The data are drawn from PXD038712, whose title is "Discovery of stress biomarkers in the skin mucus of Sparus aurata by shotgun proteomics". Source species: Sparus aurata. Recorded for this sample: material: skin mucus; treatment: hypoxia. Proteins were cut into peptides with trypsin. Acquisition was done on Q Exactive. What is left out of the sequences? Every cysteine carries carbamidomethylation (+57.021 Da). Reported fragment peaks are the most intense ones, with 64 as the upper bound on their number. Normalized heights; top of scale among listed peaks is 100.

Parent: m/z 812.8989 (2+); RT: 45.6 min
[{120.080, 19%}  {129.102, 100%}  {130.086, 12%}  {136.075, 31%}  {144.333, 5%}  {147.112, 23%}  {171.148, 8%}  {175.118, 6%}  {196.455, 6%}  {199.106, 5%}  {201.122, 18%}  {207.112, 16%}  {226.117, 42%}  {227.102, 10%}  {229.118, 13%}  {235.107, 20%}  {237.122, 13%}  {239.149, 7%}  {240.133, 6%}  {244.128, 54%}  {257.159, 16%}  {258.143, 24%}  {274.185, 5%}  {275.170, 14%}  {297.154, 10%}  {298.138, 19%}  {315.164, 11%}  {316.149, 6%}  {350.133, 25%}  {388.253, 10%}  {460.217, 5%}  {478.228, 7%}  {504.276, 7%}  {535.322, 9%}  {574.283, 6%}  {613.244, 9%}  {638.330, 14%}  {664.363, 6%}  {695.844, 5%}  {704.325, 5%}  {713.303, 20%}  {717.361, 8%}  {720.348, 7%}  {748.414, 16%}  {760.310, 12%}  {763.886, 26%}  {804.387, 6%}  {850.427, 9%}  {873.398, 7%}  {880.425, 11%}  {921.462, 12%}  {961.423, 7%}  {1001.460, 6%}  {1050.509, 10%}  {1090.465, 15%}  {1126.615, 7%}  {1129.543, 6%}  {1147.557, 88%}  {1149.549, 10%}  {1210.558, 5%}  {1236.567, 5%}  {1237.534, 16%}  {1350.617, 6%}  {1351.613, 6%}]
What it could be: {"YADKPEAGEEFIQK": 0.99}
Modified residues: none
Molecular formula: C73H109N17O25
Precursor error: +3.2 ppm
Intensity explained: 69%
Cleavages seen: 11 of 13
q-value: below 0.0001
Fragment assignments: 120.080 Imm-F; 129.102 y1-H2O; 130.086 y1-NH3; 136.075 Imm-Y; 147.112 y1; 199.106 internal PE-CO; 207.112 a2; 227.102 internal PE; 235.107 b2; 244.128 internal DK; 257.159 y2-H2O; 258.143 y2-NH3; 275.170 y2; 298.138 internal PEA; 315.164 internal ADK; 350.133 b3; 388.253 y3; 460.217 b4-H2O; 478.228 b4; 535.322 y4; 574.283 y10^2+; 613.244 internal PEAGEE; 638.330 y11^2+; 664.363 y5; 695.844 y12^2+; 704.325 b6; 804.387 precursor-NH3^2+; 850.427 y7; 921.462 y8; 961.423 b9; 1050.509 y9; 1090.465 b10; 1129.543 y10-H2O; 1147.557 y10; 1237.534 b11; 1350.617 b12; 1351.613 b12 isotope